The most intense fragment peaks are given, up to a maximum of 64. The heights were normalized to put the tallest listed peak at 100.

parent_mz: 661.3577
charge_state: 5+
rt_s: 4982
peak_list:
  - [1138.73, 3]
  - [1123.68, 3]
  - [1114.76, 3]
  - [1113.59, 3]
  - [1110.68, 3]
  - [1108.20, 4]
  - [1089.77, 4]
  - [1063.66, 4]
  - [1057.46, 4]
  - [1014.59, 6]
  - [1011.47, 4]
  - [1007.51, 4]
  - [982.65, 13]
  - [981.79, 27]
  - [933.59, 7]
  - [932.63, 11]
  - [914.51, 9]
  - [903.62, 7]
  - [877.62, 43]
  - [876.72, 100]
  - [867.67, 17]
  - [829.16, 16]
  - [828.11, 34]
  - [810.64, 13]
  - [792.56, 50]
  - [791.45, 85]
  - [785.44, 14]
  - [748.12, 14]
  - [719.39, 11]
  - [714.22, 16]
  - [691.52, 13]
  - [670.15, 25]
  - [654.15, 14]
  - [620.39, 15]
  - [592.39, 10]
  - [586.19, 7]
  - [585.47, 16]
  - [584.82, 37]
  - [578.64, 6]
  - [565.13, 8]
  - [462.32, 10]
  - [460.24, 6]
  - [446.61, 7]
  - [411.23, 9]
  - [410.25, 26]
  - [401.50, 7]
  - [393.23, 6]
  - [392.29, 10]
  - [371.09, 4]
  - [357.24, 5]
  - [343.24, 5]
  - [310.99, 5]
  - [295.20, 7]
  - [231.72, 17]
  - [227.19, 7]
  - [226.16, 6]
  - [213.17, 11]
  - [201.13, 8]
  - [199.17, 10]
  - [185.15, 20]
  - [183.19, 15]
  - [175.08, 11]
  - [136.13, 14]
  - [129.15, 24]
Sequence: VLGSVEFSLPPSQPLPAGTSPIHTSLLDMRR - 90%
Mods: none | Elemental formula: C147H240N40O44S | Monoisotopic mass: 3301.7493 Da | Mass error: +0.9 ppm | Share of listed intensity explained: 53% | Backbone bonds with an ion: 12 of 30 | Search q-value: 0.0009
Peaks accounted for:
ion	m/z
y1	175.08
y3	462.32
y3^2	231.72
y9^2	565.13
y11^2	670.15
y15^2	828.11
y16^2	876.72
y16^3	584.82
y18^2	981.79
b2	213.17
b4	357.24
b6	585.47
b8^2	410.25
b9	932.63
y9-H2O	1110.68
y16-H2O^2	867.67
b9-H2O	914.51
b10-H2O	1011.47
a2	185.15
y6-H2O or y22-H2O^3	785.44
y22^3 or a8	791.45
b9 M+1	933.59

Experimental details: The sample was sourced from Mus musculus. Experimental condition: strain: TX1072 female embryonic stem cell line or derived clone; material: embryonic stem cell nuclear extract; extract: anti-FLAG immunoprecipitation, on-bead digest. Digestion: trypsin. These are HCD spectra acquired on Orbitrap Fusion. The fragment scans are low resolution (about ±0.5 m/z).